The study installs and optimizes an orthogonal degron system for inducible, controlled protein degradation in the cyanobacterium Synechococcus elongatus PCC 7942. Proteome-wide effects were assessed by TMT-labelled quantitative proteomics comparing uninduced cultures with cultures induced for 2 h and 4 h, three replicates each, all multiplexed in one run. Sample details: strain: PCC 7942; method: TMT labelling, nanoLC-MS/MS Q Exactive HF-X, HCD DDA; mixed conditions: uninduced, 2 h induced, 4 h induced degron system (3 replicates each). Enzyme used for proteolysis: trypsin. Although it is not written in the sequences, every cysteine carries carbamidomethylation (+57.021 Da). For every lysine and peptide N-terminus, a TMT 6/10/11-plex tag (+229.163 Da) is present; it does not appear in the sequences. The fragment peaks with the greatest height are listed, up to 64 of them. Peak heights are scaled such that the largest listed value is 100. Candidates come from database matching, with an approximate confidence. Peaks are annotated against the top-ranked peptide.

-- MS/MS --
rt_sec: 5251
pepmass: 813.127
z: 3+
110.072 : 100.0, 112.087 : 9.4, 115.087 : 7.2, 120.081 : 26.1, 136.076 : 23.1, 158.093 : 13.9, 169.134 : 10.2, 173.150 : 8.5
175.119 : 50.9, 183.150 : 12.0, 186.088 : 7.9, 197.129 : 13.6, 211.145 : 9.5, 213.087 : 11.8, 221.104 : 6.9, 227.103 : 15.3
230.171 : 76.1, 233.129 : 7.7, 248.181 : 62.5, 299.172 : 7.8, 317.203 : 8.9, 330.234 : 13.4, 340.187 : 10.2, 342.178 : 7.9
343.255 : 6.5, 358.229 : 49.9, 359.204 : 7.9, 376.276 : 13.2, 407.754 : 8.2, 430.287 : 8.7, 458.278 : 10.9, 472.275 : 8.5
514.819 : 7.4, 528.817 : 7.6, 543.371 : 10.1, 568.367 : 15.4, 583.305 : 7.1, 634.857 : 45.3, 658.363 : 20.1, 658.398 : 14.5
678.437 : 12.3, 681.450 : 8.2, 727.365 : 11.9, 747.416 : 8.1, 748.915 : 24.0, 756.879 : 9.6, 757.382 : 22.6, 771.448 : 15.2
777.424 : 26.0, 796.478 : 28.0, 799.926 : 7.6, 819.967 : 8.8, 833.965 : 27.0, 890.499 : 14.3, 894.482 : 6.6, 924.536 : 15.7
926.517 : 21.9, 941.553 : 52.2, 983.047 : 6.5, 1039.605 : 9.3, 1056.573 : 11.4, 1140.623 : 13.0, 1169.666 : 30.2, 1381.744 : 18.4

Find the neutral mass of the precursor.
In daltons, 2436.359, from (m/z − 1.00728) × 3.

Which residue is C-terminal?
Arginine (R).

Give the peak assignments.
y1+	175.119
y6+	658.363
y7+	771.448
y9+	941.553
y10+	1056.573
y11+	1169.666
y13+	1381.744
b1+	317.203
b2+	430.287
b3+	543.371
b4+	658.398
b5++	407.754
b6++	472.275
b7++	528.817
b9++	634.857
b11++	748.915
b12++	777.424
b13++	833.965
b16++	983.047
y1-NH3+	158.093
y9-NH3+	924.536
b6-NH3+	926.517
b7-NH3+	1039.605
internal-LP-CO	183.150
internal-AN	186.088
internal-LP	211.145
internal-PD	213.087
internal-IAN	299.172
internal-ELP	340.187
internal-NVQ	342.178
imm. R-NH3	112.087
cleaved tag	230.171

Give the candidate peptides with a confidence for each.
SLLDRELPDLDGLIANVQAR
P(correct): 99%
Runners-up: none close

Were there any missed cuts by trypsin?
The number of missed sites is 1: after R5.

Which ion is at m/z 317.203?
mz=317.203; ion=b1+; description=the first residue (S), charge 1+

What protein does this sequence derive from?
Uncharacterized protein (Synpcc7942_1139, Q31P50), residues 432 to 451 (other genes whose proteins hold it: 1).

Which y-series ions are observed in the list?
y1, y6, y7, y9, y10, y11 and y13.